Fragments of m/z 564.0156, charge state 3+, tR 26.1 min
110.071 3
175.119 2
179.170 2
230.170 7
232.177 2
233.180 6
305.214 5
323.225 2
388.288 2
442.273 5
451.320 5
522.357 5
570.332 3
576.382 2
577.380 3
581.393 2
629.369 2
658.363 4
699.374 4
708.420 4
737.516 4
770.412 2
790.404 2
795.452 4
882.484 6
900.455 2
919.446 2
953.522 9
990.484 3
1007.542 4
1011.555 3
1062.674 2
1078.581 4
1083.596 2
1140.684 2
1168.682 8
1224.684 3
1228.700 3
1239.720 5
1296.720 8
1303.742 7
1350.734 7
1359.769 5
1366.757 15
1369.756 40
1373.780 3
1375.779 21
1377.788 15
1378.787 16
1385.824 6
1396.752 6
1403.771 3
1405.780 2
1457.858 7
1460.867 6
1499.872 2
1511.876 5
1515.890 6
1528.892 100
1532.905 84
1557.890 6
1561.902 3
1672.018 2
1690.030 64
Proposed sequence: (+304.21)-K(+304.21)ASSGEAK(+304.21)
Assignment confidence: highly likely
Mass error: +0.4 ppm; Matched intensity: 21%; Bond coverage: 6 of 7; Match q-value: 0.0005; Species: Rattus norvegicus
Peak annotations:
110.071 3 unknown
175.119 2 unknown
179.170 2 unknown
230.170 7 unknown
232.177 2 unknown
233.180 6 unknown
305.214 5 cleaved tag
323.225 2 unknown
388.288 2 unknown
442.273 5 unknown
451.320 5 y1
522.357 5 y2
570.332 3 unknown
576.382 2 unknown
577.380 3 unknown
581.393 2 unknown
629.369 2 unknown
658.363 4 unknown
699.374 4 unknown
708.420 4 y4
737.516 4 b1
770.412 2 unknown
790.404 2 unknown
795.452 4 y5
882.484 6 y6
900.455 2 unknown
919.446 2 unknown
953.522 9 y7
990.484 3 unknown
1007.542 4 unknown
1011.555 3 unknown
1062.674 2 unknown
1078.581 4 unknown
1083.596 2 unknown
1140.684 2 a6
1168.682 8 b6
1224.684 3 unknown
1228.700 3 unknown
1239.720 5 b7
1296.720 8 unknown
1303.742 7 unknown
1350.734 7 unknown
1359.769 5 unknown
1366.757 15 unknown
1369.756 40 unknown
1373.780 3 unknown
1375.779 21 unknown
1377.788 15 unknown
1378.787 16 unknown
1385.824 6 unknown
1396.752 6 unknown
1403.771 3 unknown
1405.780 2 unknown
1457.858 7 unknown
1460.867 6 unknown
1499.872 2 unknown
1511.876 5 unknown
1515.890 6 unknown
1528.892 100 unknown
1532.905 84 unknown
1557.890 6 unknown
1561.902 3 unknown
1672.018 2 unknown
1690.030 64 precursor

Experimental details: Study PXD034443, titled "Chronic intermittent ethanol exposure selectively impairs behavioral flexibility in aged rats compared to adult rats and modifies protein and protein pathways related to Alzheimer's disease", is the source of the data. In terms of species, the sample is from Rattus norvegicus. Sample conditions: material: hippocampus; time: aged (70 weeks old at start); tmt mix: ethanol gavage and water gavage rats; fraction: 10. The proteins had been digested by trypsin. Measurements were performed with Q Exactive HF as the instrument.